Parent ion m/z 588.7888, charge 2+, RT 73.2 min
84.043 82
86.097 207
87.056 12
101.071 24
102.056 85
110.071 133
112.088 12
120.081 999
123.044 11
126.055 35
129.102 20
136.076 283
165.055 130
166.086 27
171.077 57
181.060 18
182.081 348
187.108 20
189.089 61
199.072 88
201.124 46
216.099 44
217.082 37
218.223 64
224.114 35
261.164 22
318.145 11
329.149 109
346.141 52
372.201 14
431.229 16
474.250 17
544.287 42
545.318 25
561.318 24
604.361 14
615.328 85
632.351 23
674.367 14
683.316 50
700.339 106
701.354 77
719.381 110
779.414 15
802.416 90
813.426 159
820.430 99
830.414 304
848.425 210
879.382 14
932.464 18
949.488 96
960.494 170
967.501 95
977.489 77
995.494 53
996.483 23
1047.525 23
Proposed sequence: ESFLRSQFY - very high, 99%
Calculated mass: 1175.5611 Da | Matched intensity: 75% | Bonds covered: 6 of 8 | Organism: Homo sapiens
What each peak is:
84.043 82 immonium E-H2O
86.097 207 immonium L/I
87.056 12 none
101.071 24 immonium Q
102.056 85 a1+
110.071 133 none
112.088 12 immonium R-NH3
120.081 999 immonium F
123.044 11 none
126.055 35 none
129.102 20 none
136.076 283 immonium Y
165.055 130 none
166.086 27 none
171.077 57 none
181.060 18 none
182.081 348 y1+
187.108 20 none
189.089 61 a2+
199.072 88 b2-H2O+
201.124 46 none
216.099 44 int SQ
217.082 37 b2+
218.223 64 none
224.114 35 none
261.164 22 none
318.145 11 none
329.149 109 y2+
346.141 52 b3-H2O+
372.201 14 int RSQ
431.229 16 none
474.250 17 none
544.287 42 none
545.318 25 none
561.318 24 none
604.361 14 none
615.328 85 b5-H2O+
632.351 23 none
674.367 14 none
683.316 50 y5-NH3+
700.339 106 y5+
701.354 77 none
719.381 110 none
779.414 15 none
802.416 90 none
813.426 159 y6+
820.430 99 a7+
830.414 304 b7-H2O+
848.425 210 b7+
879.382 14 none
932.464 18 none
949.488 96 none
960.494 170 y7+
967.501 95 a8+
977.489 77 b8-H2O+
995.494 53 b8+
996.483 23 none
1047.525 23 y8+

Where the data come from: The analysed material came from Homo sapiens. Recorded for this sample: extract: MHC class I immunoprecipitated peptides. Digestion enzyme: none used. Spectra were acquired on orbitrap.